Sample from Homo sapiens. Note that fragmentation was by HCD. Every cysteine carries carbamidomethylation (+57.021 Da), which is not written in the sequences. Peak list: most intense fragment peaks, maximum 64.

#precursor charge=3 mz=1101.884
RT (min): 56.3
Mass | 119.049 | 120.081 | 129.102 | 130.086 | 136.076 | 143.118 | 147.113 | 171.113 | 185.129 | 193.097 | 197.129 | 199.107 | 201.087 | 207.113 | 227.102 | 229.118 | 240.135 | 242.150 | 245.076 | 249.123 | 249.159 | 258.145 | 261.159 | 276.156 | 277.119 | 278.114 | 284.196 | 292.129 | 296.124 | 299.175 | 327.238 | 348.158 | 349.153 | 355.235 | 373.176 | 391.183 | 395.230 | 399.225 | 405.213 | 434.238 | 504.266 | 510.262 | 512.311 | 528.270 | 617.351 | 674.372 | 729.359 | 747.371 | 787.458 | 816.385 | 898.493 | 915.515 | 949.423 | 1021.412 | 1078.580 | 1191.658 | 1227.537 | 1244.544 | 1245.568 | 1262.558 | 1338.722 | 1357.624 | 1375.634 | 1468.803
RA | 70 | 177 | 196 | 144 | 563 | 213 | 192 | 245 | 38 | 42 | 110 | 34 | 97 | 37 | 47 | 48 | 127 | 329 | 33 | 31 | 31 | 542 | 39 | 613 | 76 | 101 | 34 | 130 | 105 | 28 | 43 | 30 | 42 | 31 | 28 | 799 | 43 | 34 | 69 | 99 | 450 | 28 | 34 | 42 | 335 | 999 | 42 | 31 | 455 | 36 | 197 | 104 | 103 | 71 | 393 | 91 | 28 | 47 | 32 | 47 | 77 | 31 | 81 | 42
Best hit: GIAIGDGYSDPESIIGGYAEFLYQIGLLDEK
Match confidence: 0.99
PTMs: none | Chemical formula: C151H227N33O50 | Calculated monoisotopic mass: 3302.6235 Da | Share of listed intensity explained: 90% | Backbone bonds with an ion: 18 of 30 | Protein: Probable serine carboxypeptidase CPVL (CPVL, Q9H3G5) | Residues: 232-262 | Taxon: Homo sapiens | Observed mass: 3302.630 Da
Peak identities:
- imm(F), 120.081
- y1-H2O+, 129.102
- y1-NH3+, 130.086
- imm(Y), 136.076
- a2+, 143.118
- y1+, 147.113
- b2+, 171.113
- internal IA, 185.129
- internal PE-CO, 199.107
- internal AE, 201.087
- internal PE, 227.102
- internal LD, 229.118
- b3+, 242.150
- internal DE, 245.076
- internal EF-CO, 249.123
- y2-H2O+, 258.145
- internal FL, 261.159
- y2+, 276.156
- internal EF, 277.119
- internal GGY, 278.114
- internal IIG, 284.196
- internal YQ, 292.129
- a4+, 327.238
- internal AEF, 348.158
- internal GGYA, 349.153
- b4+, 355.235
- y3-H2O+, 373.176
- y3+, 391.183
- internal GLLD, 399.225
- internal LYQ, 405.213
- y4+, 504.266
- y5+, 617.351
- y6+, 674.372
- b8-H2O+, 729.359
- b8+, 747.371
- y7+, 787.458
- b9-H2O+, 816.385
- y8-NH3+, 898.493
- y8+, 915.515
- b10+, 949.423
- y9+, 1078.580
- y10+, 1191.658
- b13-H2O+, 1244.544
- b13+, 1262.558
- y11+, 1338.722
- b14-H2O+, 1357.624
- b14+, 1375.634